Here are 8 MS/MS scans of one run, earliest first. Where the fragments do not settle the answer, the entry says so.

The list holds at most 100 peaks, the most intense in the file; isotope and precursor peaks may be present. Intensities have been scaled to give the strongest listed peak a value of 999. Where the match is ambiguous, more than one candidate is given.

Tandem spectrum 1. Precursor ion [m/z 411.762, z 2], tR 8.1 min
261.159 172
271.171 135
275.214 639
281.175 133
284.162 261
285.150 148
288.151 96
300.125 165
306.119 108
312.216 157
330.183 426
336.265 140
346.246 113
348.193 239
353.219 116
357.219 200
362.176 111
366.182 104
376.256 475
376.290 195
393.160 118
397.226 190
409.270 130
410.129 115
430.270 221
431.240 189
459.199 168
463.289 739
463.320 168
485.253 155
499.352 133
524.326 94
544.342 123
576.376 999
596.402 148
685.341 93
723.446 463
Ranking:
1. VFLSTKK: 80%
Fragment matches:
576.376 y5
463.289 y4
376.256 y3
723.446 y6
330.183 FLS-H2O internal
348.193 FLS internal
353.219 y6-H2O^2

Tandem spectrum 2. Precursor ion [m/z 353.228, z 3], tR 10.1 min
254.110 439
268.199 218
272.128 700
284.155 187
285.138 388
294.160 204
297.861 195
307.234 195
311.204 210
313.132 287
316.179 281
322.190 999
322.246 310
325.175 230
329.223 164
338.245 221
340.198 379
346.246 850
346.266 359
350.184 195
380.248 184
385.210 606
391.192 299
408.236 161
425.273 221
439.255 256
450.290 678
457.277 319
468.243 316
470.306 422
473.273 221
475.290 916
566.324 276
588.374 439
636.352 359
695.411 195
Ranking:
1. LKDLLEAKK: 50%
Fragment matches:
475.290 y4
346.246 y3
588.374 y5
470.306 b4
457.277 y4-H2O
695.411 b6-NH3
329.223 a3

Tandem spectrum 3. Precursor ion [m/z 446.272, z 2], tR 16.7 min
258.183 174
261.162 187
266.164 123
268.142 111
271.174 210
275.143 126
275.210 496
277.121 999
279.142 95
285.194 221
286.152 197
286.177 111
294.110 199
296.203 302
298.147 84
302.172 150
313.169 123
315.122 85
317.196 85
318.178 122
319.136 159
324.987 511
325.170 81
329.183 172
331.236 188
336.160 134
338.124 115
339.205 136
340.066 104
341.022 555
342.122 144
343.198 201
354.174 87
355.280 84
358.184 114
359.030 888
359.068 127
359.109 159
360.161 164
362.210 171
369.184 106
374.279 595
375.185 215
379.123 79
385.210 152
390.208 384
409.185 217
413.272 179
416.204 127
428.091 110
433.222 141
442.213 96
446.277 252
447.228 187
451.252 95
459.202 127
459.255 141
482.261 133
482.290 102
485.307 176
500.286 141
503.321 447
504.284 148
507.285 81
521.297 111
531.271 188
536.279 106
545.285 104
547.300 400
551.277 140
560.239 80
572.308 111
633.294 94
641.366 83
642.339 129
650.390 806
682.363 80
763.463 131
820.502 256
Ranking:
1. AGLFEVKK: 95%
Fragment matches:
650.390 y5
374.279 y3
275.210 y2
503.321 y4
820.502 y7
447.228 GLFE internal
485.307 y4-H2O
258.183 y2-NH3
504.284 FEVK internal

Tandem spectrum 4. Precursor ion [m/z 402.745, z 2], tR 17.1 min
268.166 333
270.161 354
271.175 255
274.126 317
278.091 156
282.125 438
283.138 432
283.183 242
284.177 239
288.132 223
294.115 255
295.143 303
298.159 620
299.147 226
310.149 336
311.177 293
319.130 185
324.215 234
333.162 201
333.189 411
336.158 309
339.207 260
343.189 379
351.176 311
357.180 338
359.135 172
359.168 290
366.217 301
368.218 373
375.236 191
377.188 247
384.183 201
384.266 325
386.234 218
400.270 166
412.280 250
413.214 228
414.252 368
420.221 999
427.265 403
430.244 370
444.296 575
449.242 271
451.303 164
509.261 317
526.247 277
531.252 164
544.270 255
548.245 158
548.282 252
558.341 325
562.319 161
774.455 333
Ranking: unknown

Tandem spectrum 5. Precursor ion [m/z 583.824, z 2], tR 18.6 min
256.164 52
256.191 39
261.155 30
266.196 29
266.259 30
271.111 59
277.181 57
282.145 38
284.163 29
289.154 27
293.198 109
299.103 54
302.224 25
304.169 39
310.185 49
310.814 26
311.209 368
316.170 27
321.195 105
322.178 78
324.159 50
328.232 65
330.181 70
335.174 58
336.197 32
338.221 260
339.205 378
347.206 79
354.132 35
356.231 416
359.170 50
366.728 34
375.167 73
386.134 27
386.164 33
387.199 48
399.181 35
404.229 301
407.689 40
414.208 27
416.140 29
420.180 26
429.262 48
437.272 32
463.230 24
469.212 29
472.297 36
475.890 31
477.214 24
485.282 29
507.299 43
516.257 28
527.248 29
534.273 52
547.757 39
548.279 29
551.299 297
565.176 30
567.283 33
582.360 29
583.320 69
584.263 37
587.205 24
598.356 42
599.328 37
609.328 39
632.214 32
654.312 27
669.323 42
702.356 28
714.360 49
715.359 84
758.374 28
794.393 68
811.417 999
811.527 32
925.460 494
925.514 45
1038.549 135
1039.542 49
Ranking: unknown

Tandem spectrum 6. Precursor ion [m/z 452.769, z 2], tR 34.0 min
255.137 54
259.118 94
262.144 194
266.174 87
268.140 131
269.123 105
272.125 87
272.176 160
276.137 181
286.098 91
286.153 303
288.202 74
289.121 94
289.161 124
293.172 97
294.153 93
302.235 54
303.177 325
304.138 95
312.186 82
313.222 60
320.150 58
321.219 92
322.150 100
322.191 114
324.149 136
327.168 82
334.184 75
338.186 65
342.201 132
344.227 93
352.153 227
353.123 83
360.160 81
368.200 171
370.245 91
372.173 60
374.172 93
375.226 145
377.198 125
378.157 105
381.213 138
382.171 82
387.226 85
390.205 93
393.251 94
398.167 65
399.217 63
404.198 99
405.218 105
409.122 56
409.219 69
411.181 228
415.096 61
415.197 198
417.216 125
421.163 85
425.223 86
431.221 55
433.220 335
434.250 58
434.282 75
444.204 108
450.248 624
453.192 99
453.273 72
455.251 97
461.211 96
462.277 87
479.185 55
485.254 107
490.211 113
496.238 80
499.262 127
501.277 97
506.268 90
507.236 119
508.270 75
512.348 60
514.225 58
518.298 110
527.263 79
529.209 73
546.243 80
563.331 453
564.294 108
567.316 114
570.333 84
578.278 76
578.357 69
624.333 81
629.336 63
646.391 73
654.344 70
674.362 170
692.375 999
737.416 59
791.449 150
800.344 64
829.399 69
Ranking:
1. LVEIFQR: 90%
Fragment matches:
692.375 y5
450.248 y3
563.331 y4
433.220 y3-NH3
303.177 y2
286.153 y2-NH3
674.362 y5-H2O
791.449 y6
342.201 b3
390.205 EIF internal
387.226 y6-H2O^2

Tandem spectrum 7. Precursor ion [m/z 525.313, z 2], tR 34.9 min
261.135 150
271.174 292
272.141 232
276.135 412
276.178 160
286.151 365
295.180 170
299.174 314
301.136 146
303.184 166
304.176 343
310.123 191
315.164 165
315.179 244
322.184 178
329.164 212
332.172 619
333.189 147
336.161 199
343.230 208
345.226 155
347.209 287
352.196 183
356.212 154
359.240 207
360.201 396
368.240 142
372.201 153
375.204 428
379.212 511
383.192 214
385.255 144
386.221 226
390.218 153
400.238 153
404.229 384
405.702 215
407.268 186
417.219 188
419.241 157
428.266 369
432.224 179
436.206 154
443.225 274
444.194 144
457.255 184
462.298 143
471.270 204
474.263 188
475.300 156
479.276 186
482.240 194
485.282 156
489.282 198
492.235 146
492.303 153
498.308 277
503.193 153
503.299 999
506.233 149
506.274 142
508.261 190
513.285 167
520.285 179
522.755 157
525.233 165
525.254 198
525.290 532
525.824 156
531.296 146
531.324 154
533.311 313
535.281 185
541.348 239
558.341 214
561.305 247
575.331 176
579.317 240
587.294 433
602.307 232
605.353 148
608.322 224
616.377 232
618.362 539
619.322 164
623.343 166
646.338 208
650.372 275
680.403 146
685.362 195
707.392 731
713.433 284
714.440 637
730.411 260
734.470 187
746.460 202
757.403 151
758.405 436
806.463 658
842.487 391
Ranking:
1. VGFKGFAVPK: 35%
Fragment matches:
707.392 b7
806.463 b8
618.362 y6
286.151 b3-H2O
343.230 y3
471.270 b5-H2O
746.460 y7
489.282 b5
619.322 b6-NH3

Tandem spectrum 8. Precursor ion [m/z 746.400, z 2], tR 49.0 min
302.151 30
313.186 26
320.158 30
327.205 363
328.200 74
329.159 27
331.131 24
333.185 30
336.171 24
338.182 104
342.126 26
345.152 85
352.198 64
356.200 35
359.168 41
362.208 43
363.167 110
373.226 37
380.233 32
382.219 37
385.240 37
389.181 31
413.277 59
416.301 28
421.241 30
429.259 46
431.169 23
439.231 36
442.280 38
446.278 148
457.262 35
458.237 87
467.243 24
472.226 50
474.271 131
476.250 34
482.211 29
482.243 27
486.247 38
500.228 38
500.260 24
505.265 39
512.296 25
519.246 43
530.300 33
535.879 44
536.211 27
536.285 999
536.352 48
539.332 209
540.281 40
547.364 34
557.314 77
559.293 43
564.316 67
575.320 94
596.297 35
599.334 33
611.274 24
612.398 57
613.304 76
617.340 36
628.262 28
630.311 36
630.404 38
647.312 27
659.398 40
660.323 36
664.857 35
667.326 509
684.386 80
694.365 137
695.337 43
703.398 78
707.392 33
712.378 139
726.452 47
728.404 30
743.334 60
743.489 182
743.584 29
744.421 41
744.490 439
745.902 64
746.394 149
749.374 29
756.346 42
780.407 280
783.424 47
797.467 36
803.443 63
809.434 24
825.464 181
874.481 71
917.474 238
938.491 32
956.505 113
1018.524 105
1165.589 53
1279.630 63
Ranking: none found

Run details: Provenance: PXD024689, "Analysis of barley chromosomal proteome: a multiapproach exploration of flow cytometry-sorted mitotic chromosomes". The biological source of the sample is Hordeum vulgare. The study characterises the proteome of barley mitotic metaphase chromosomes purified by flow cytometric sorting, testing several nuclease-assisted protein extraction and peptide fractionation protocols. Enrichment of chromosomal proteins was assessed against the original root-tip homogenate and the chromosome-depleted fraction. Formaldehyde-fixed flow-sorted chromosomes were decrosslinked by heat, DNA digested by nuclease, proteins digested with trypsin in-gel or in-solution, peptides fractionated by SCX or reversed-phase microgradient, then nanoLC-MS/MS on a maXis UHR-Q-TOF, top-5 data-dependent CID. Experimental condition: strain: Morex. For digestion, trypsin was used. The mass spectrometer was maXis.